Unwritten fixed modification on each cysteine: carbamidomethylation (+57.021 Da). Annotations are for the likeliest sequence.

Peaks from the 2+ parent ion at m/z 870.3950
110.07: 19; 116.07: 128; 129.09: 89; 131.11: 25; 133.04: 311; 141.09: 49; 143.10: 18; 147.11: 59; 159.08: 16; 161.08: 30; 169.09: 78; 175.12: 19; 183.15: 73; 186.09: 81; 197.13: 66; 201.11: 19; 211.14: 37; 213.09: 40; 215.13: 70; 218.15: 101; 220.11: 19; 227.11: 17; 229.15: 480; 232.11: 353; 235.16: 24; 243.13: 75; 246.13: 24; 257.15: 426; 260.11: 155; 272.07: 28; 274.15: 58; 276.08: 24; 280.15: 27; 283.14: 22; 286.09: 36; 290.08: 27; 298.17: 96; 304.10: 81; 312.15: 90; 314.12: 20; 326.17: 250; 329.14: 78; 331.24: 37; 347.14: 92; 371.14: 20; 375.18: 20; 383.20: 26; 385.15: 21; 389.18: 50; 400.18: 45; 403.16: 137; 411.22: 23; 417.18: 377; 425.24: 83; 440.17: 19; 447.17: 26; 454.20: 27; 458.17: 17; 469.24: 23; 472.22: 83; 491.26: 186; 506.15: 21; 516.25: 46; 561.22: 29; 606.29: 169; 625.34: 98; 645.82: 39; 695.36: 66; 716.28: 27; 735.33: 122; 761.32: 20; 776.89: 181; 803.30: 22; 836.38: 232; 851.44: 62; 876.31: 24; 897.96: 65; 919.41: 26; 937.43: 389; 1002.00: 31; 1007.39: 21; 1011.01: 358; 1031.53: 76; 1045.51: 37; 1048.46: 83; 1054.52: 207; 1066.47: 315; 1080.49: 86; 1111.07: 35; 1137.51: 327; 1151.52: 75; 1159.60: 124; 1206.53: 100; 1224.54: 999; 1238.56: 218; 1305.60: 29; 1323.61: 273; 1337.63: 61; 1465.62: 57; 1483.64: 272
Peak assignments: 147.11 is y1, 218.15 is y2, 331.24 is y3, 491.26 is y4, 606.29 is y5, 735.33 is y6, 836.38 is y7, 937.43 is y8, 1066.47 is y9, 1137.51 is y10, 1224.54 is y11, 1323.61 is y12, 1483.64 is y13, 257.15 is b2, 417.18 is b3, 516.25 is b4, 919.41 is y8-H2O, 1048.46 is y9-H2O, 1206.53 is y11-H2O, 1305.60 is y12-H2O, 1465.62 is y13-H2O, 229.15 is a2, 159.08 is internal-SA, 286.09 is internal-E[+14.0157]C-H2O, 304.10 is internal-E[+14.0157]C, 347.14 is internal-CVS, 385.15 is internal-E[+14.0157]CV-H2O, 403.16 is internal-E[+14.0157]CV, 447.17 is internal-TTED, 506.15 is internal-TEDC, 133.04 is Imm-C(cam)
Sequences that fit:
* IE[+14.0157]CVSAETTEDCIAK [0.90]
Formula: C70H118N18O29S2 | Error: +0.1 ppm | Bonds covered: 13 of 14 | Species: Homo sapiens

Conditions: The sample was sourced from Homo sapiens. Lectin (MGL, WFL, VVL) pull-down from amniotic fluid; TCEP reduction, MMTS alkylation, trypsin digestion; Evosep One with PepSep C18 column (44 or 88 min gradient); Orbitrap Exploris 480, positive mode, DDA top 40, HCD. Sample conditions: material: amniotic fluid. Digestion protease: trypsin. Measured on Orbitrap Exploris 480.